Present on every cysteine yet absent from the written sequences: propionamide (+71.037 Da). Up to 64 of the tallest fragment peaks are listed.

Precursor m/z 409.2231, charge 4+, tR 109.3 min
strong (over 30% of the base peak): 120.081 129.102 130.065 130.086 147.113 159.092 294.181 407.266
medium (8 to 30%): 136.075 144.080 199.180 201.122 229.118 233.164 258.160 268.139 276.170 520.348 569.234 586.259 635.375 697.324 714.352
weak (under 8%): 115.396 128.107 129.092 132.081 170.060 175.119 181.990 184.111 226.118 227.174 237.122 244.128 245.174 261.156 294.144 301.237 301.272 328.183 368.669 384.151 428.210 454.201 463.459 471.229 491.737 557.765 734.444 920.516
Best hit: QRGEDKWVDLIFK [0.99]
Molecular formula: C75H116N20O21; Calculated monoisotopic mass: 1632.8624 Da; Intensity explained: 77%; Source protein: Elongation factor Tu, chloroplastic (tufA, A0A891ZN32); Residues: 188-200; Measured neutral mass: 1632.863 Da; Residues whose order the peaks leave open: Q1-E4
Fragment ions: 120.081 (imm. F); 129.102 (y1-18); 130.086 (y1-17); 147.113 (y1); 159.092 (imm. W); 199.180 (int LI-28); 201.122 (int DL-28); 227.174 (int LI); 229.118 (int DL); 244.128 (int DK); 268.139 (b2-17); 276.170 (y2-18); 294.181 (y2); 407.266 (y3); 454.201 (b4-17); 471.229 (b4); 491.737 (b8-17^2+); 520.348 (y4); 557.765 (b9^2+); 569.234 (b5-17); 586.259 (b5); 635.375 (y5); 697.324 (b6-17); 714.352 (b6); 734.444 (y6); 920.516 (y7)

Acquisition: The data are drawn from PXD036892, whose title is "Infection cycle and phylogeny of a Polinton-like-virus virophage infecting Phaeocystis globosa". Viral lysates: SDS lysis, SDS-PAGE and in-gel trypsin digestion, 60 min gradient. Cells: SDS lysis, bead beating and sonication, S-Trap in-solution trypsin digestion, 120 min gradient. Nano-LC-MS/MS on Q Exactive Plus or HF, positive mode, data-dependent HCD. Sample details: method: Q Exactive HF. Enzymatic digestion was performed using trypsin. Precursors were fragmented using HCD.